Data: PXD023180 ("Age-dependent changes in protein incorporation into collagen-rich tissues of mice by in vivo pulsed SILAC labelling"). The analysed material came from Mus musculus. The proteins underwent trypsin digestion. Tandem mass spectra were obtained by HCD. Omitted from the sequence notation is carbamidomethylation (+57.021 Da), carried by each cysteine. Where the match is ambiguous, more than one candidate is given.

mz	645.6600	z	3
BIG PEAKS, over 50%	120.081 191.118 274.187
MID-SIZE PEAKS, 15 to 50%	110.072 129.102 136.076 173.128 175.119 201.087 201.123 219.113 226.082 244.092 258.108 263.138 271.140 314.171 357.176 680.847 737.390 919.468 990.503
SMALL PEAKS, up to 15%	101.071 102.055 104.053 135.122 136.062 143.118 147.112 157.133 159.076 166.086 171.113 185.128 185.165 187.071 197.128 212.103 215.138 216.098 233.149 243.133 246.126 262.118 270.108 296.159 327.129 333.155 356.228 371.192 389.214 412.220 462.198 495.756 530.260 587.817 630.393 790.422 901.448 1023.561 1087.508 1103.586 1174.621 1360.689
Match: AFNELGEALAECKLDVR (99%)
Modified residues: only the fixed ones; Elemental formula: C83H135N23O28S; Calculated mass: 1933.9568 Da; Bond coverage: 13 of 16; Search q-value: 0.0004; Organism: Mus musculus; Measured neutral mass: 1933.958 Da; Order not fixed by the main ion series: A1-F2, G6-E7, K13-L14
Fragment assignments: immonium E (102.055); immonium F (120.081); int(LG-28) (143.118); int(AL-28) (157.133); int(GE-28) (159.076); int(LG) (171.113); y1 (175.119); int(AL) (185.128); int(GE) (187.071); a2 (191.118); int(EA) (201.087); int(EL-28) (215.138); int(NE-28) (216.098); b2 (219.113); int(NE-18) (226.082); int(EL) (243.133); int(NE) (244.092); int(GEA) (258.108); int(FN) (262.118); y2 (274.187); int(EAL-18) (296.159); int(EAL) (314.171); b3 (333.155); int(NEL) (357.176); int(LGEA) (371.192); y3 (389.214); b4 (462.198); y8^2 (495.756); y10^2 (587.817); y5 (630.393); y12^2 (680.847); y13^2 (737.390); y6 (790.422); y7-18 (901.448); y7 (919.468); y8 (990.503); y9 (1103.586); y10 (1174.621); y12 (1360.689)